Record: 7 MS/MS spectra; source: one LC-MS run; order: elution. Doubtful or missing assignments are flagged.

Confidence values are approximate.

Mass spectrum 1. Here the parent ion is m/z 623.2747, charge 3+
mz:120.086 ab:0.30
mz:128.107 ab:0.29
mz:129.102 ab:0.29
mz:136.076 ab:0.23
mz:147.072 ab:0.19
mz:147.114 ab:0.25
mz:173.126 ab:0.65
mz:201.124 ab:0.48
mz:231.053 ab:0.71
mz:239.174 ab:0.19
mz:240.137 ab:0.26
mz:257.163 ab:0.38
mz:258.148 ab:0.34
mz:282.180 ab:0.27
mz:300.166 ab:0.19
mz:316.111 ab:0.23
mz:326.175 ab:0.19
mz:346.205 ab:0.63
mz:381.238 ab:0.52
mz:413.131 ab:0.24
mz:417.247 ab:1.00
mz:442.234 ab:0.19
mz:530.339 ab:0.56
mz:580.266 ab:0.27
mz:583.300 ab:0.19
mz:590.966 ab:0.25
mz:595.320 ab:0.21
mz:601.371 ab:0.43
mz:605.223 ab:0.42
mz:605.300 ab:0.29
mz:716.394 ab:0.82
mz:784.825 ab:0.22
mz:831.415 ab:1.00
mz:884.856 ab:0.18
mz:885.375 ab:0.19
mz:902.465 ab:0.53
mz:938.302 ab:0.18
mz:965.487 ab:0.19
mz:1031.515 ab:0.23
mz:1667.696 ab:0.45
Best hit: VTVEC[Glutathione]EADDALAAQK
Confidence: highly likely, 85%
Also possible: -
Mass error: +2.5 ppm
Share of listed intensity explained: 59%
Bonds covered: 12 of 14
Labelled peaks:
- 129.102: y1-H2O
- 147.114: y1
- 173.126: a2
- 201.124: b2
- 257.163: y2-H2O
- 258.148: y2-NH3
- 282.180: b3-H2O
- 346.205: y3
- 417.247: y4
- 530.339: y5
- 601.371: y6
- 716.394: y7
- 784.825: y12^2
- 831.415: y8
- 884.856: y14^2
- 902.465: y9
- 1031.515: y10
- 1667.696: y13

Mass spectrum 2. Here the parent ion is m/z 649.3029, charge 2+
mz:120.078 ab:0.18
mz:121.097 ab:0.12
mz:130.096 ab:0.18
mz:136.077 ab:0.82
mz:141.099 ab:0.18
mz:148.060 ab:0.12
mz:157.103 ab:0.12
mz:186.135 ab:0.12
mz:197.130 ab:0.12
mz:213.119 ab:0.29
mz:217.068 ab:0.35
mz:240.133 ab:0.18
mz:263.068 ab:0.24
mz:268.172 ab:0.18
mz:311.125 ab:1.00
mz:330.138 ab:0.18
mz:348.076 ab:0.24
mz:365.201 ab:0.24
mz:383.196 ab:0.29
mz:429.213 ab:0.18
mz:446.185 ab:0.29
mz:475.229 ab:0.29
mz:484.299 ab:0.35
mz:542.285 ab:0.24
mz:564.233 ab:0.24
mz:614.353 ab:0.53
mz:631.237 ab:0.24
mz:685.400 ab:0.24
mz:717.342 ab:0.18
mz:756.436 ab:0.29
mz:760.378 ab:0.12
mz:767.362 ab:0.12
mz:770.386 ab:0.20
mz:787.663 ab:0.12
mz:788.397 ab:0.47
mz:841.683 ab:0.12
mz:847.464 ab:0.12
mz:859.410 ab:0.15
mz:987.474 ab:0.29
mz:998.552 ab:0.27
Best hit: LVM[Oxidation]DLEAAQYE
Confidence: almost certain, 99%
Also possible: -
Mass error: +0.4 ppm
Share of listed intensity explained: 37%
Bonds covered: 6 of 10
Labelled peaks:
- 136.077: imm. Y
- 148.060: y1
- 311.125: y2
- 475.229: b4
- 564.233: y5-NH3
- 717.342: b6
- 770.386: b7-H2O
- 788.397: b7
- 859.410: b8
- 987.474: b9

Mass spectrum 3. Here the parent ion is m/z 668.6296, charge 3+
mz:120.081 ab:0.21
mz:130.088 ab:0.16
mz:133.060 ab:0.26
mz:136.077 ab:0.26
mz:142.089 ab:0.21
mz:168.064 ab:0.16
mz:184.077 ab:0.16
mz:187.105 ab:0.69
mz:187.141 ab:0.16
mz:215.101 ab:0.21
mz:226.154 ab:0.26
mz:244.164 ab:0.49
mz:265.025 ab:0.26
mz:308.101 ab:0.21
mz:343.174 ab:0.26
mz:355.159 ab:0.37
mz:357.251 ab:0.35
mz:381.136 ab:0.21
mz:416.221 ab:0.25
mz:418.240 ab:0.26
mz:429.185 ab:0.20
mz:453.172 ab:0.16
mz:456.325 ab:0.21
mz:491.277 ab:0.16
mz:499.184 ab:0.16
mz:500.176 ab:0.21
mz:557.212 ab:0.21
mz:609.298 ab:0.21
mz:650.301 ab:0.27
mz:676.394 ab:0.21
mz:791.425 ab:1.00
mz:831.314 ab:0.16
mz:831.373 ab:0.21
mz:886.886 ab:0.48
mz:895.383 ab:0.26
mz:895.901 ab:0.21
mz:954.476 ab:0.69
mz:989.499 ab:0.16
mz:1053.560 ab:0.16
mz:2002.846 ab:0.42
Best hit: DVQEAC[Glutathione]VYDGYVLPK
Confidence: highly likely, 85%
Also possible: -
Mass error: +0.9 ppm
Share of listed intensity explained: 51%
Bonds covered: 9 of 14
Labelled peaks:
- 130.088: y1-NH3
- 136.077: imm. Y
- 187.105: a2
- 215.101: b2
- 226.154: y2-H2O
- 244.164: y2
- 357.251: y3
- 456.325: y4
- 676.394: y6
- 791.425: y7
- 831.373: y12^2
- 886.886: y13-NH3^2
- 895.383: y13^2
- 954.476: y8
- 1053.560: y9

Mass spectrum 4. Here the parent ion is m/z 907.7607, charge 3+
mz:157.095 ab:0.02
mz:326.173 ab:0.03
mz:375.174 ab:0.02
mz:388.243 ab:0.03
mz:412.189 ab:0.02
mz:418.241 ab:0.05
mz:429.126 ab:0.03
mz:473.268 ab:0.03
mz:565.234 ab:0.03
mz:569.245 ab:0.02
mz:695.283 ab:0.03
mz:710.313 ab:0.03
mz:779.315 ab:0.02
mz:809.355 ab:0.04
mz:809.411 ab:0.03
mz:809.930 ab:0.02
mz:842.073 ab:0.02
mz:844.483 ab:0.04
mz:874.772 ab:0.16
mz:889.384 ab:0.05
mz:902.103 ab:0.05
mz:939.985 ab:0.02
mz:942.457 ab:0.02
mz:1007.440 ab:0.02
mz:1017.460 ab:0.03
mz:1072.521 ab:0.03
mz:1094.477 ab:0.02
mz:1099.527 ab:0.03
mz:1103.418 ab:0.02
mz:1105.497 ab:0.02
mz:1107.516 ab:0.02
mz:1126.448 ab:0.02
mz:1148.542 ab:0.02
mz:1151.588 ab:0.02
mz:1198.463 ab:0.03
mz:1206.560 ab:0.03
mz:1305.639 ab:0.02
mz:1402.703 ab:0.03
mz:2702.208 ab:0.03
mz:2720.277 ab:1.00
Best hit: VPIDM[Oxidation]GDETESKPSYLSIPS[Phospho]FRR as its M+1 isotope
Confidence: about even, 45%
Also possible: VPIDM[Oxidation]GDETESKPSYLS[Phospho]IPSFRR as its M+1 isotope [about even, 40%]
The site of the modification is ambiguous.
Labelled peaks (top candidate):
- 809.411: y13^2
- 844.483: y7-H3PO4
- 874.772: precursor-H3PO4^3
- 939.985: y16-H3PO4^2
- 942.457: y7
- 1099.527: y19-H3PO4^2
- 1148.542: y19^2
- 1305.639: y10
- 1402.703: y11
- 2720.277: precursor

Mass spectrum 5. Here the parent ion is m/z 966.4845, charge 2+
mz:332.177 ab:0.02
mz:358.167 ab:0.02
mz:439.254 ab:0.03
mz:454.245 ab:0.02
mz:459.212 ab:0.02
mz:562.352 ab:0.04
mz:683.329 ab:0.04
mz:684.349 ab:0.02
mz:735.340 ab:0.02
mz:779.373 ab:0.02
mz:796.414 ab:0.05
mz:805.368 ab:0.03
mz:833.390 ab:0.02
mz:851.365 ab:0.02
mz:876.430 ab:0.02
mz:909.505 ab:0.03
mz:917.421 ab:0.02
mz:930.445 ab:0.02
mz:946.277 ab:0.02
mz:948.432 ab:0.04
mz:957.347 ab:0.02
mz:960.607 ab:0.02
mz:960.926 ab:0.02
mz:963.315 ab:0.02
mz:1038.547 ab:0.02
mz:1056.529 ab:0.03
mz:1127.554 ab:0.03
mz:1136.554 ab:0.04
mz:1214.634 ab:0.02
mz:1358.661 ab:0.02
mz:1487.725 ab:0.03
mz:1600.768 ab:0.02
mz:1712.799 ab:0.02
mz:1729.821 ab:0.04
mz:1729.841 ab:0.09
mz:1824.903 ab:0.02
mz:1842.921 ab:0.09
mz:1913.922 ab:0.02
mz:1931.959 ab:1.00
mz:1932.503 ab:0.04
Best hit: DNKPDLILM[Oxidation]ASGSELEIA
Confidence: almost certain, 99%
Also possible: -
Mass error: -0.7 ppm
Share of listed intensity explained: 78%
Bonds covered: 11 of 17
Labelled peaks:
- 332.177: y3
- 358.167: b3
- 439.254: internal-PDLI
- 683.329: b6
- 735.340: b14-H2O^2
- 796.414: b7
- 876.430: y9
- 909.505: b8
- 1038.547: b9-H2O
- 1056.529: b9
- 1127.554: b10
- 1136.554: y11
- 1358.661: b13
- 1487.725: b14
- 1600.768: b15
- 1712.799: b16-NH3
- 1729.841: b16
- 1824.903: b17-H2O
- 1842.921: b17
- 1931.959: precursor

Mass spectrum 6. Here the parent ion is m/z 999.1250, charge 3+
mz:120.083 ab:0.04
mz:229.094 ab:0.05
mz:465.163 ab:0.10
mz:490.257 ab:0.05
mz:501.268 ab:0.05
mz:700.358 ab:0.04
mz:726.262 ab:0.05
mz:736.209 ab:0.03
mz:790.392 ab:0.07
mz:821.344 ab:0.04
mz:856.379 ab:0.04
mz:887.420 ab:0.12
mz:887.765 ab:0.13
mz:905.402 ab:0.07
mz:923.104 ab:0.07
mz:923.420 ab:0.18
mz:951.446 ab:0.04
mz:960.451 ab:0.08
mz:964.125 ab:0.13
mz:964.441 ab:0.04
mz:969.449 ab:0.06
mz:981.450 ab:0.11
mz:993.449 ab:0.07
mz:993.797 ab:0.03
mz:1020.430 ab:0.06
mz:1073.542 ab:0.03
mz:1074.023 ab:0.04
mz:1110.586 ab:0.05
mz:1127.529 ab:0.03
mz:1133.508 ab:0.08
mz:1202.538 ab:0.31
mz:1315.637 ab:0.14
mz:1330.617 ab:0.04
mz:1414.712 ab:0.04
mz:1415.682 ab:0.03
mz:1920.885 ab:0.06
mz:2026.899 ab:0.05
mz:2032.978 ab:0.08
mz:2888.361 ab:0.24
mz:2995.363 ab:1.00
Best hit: no peptide assigned

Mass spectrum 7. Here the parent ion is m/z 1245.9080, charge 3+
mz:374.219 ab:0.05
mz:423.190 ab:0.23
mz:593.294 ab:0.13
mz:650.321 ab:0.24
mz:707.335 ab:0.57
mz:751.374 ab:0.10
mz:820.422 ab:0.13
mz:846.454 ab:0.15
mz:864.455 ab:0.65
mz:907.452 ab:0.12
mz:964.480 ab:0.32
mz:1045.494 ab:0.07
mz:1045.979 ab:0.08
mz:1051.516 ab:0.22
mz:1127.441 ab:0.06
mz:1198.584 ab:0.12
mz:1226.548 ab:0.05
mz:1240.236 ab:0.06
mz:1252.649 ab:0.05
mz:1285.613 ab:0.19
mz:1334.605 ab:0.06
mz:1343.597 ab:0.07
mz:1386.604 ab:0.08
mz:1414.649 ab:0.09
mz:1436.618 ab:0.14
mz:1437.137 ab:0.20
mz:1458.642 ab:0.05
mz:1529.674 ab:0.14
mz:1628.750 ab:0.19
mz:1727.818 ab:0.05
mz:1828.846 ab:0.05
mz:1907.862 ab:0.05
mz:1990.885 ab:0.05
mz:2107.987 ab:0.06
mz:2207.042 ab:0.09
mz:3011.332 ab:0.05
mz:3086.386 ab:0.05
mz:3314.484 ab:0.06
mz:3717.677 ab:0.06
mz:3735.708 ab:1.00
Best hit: no peptide assigned

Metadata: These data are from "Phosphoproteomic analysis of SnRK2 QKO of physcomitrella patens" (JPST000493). Enzyme: trypsin. Instrument | TripleTOF 5600.